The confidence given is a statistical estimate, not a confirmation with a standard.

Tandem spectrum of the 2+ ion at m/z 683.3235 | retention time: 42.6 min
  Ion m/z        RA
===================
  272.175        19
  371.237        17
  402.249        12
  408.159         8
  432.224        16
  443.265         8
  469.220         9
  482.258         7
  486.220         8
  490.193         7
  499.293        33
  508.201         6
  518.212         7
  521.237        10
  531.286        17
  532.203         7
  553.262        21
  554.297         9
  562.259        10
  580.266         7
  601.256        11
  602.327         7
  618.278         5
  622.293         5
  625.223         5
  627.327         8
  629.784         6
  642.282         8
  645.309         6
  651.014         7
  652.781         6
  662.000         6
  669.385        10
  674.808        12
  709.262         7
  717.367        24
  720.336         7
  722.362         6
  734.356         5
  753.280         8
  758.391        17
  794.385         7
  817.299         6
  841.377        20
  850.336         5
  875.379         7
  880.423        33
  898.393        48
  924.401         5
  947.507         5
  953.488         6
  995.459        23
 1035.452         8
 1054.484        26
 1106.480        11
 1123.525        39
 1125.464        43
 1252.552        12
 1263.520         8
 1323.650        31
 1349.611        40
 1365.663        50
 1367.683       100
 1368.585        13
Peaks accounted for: y2 272.175, y3 371.237, b4 486.220, y4 499.293, y8-H2O²⁺ 553.262, y8²⁺ 562.259, y9-NH3²⁺ 618.278, int(QDYW[+31.9898]) 625.223, prec-NH3²⁺ 674.808, y5 717.367, b6-NH3 850.336, y6 880.423, y7 995.459, y8-NH3 1106.480, y8 1123.525, y9 1252.552
Peptide candidates:
1. IEQDYW[+31.9898]QVPR | 0.85
Molecular formula: C61H88N16O20; Precursor mass error: -2.7 ppm; Bonds covered: 8 of 9; Protein: Guanylate-binding protein 6 (GBP6, Q6ZN66); Residues whose order the peaks leave open: P9-R10

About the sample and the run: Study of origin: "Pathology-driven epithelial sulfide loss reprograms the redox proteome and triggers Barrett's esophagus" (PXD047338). In terms of species, the sample is from Homo sapiens. The study examines protein persulfidation and total proteome changes in esophageal epithelium across healthy squamous, reflux-exposed (GERD) and metaplastic (Barrett's esophagus) tissue from patients. Experimental models altering hydrogen sulfide levels are also used. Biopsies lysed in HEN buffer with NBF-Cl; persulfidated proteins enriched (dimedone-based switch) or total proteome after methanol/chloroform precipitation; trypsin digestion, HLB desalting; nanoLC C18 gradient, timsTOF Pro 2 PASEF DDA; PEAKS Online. Sample conditions: material: esophageal biopsy. enzyme=trypsin. MS/MS acquired on timsTOF Pro 2.